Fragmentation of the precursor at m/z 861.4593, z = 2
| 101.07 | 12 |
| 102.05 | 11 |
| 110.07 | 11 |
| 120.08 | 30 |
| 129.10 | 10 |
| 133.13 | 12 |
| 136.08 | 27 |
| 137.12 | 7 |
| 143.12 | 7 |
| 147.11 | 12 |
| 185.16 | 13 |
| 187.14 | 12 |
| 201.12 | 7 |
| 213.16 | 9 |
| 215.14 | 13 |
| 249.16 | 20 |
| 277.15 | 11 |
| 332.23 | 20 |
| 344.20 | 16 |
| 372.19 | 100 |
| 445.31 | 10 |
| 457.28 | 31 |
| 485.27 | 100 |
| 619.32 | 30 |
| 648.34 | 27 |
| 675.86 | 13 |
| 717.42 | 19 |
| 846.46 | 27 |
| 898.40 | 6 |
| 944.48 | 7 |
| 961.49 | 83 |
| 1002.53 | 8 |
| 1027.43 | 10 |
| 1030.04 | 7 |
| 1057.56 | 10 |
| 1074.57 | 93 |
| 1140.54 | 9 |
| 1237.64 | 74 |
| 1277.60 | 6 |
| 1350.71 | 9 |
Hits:
1. [Gln->pyro-Glu]-QFLLYLDESNALGKK (confidence 0.99)
Chemical formula: C80H124N18O24; Monoisotopic mass: 1720.9036 Da; Error: +0.3 ppm; Explained intensity: 84%; Cleavages seen: 9 of 14; Organism: Homo sapiens; Residues whose order the peaks leave open: Q1-L3, S9-A11, G13-K14
Fragment ions: imm. Q = 101.07, imm. E = 102.05, imm. F = 120.08, y1-H2O = 129.10, imm. Y = 136.08, y1 = 147.11, int(LY-CO) = 249.16, int(LY) = 277.15, y3 = 332.23, a3 = 344.20, b3 = 372.19, y4 = 445.31, a4 = 457.28, b4 = 485.27, y11^2 = 619.32, b5 = 648.34, y12^2 = 675.86, y7 = 717.42, y8 = 846.46, y9 = 961.49, y10 = 1074.57, y11 = 1237.64, b11 = 1277.60, y12 = 1350.71

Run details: The sample derives from Homo sapiens. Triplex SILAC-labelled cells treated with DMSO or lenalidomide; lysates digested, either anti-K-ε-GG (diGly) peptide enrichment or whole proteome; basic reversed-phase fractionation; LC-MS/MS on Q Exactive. For digestion, trypsin was used. Peptides were fragmented with HCD.